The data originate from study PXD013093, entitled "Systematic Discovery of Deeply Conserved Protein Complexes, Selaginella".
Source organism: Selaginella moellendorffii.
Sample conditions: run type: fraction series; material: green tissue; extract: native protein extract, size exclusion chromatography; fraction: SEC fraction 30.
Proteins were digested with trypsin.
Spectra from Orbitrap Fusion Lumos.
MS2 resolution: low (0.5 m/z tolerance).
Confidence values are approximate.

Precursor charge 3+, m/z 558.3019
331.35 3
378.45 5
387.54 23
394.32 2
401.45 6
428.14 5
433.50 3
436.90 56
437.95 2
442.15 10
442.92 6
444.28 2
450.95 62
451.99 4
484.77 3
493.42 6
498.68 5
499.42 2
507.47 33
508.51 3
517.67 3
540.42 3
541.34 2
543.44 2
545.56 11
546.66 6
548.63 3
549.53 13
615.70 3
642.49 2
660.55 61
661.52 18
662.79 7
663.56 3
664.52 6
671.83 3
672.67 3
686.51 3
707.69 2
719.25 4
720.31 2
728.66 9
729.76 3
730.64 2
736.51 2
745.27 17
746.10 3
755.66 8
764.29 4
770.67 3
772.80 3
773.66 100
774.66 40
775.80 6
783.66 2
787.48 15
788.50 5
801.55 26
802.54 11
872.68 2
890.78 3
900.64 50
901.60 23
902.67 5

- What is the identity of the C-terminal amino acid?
  Lysine (K).

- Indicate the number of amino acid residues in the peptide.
  Residues: 15.

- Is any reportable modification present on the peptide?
  Modifications to report: none.

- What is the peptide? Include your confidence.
  * AISHYNDVIDTLLAK (firm)

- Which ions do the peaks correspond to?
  [(773.66, "y7"), (450.95, "b8++"), (660.55, "y6"), (436.90, "y8++"), (900.64, "b8"), (774.66, "y7 isotope"), (507.47, "b9++"), (801.55, "b7 or y14++"), (387.54, "y7++"), (901.60, "b8 isotope"), (661.52, "y6 isotope"), (745.27, "y13++"), (545.56, "y5"), (442.15, "b8-H2O++"), (728.66, "b13++"), (401.45, "b7++"), (686.51, "b6"), (872.68, "y8")]

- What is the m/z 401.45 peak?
  The signal at m/z 401.45 is annotated b7++: the first 7 residues (AISHYND), charge 2+.